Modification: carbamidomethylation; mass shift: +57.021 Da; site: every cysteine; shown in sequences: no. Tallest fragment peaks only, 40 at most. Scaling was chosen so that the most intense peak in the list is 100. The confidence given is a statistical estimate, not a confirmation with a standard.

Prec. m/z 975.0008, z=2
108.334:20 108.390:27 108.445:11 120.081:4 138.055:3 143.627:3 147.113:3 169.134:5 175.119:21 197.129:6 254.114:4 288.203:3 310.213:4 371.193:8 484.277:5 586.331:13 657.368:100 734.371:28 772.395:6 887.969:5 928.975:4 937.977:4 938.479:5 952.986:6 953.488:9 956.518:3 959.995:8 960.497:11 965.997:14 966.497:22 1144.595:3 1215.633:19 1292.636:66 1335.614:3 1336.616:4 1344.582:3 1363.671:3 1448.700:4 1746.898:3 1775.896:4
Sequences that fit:
1) SSPVIIDASTAIDAPSNLR with a sodium ion in place of a proton (+21.982 Da) (unlocalised) - 0.90
Species: Mus musculus
Peak annotations:
175.119  y1
288.203  y2
586.331  y5
657.368  y6
772.395  y7
956.518  y9
1144.595  y11
1215.633  y12
887.969  y17^2+
371.193  b4
484.277  b5
734.371  b7
1292.636  b13
1363.671  b14
1335.614  y13-17
1448.700  y14-17
254.114  b3-18
965.997  precursor-18^2+
966.497  precursor-17^2+
169.134  internal PV-28
197.129  internal PV
310.213  internal PVI
1336.616  y13-17 M+1

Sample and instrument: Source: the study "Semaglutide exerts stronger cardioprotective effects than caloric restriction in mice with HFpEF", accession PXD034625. Source species: Mus musculus. Experimental condition: material: blood plasma. Digestion was done with trypsin. Method used for fragmentation: HCD.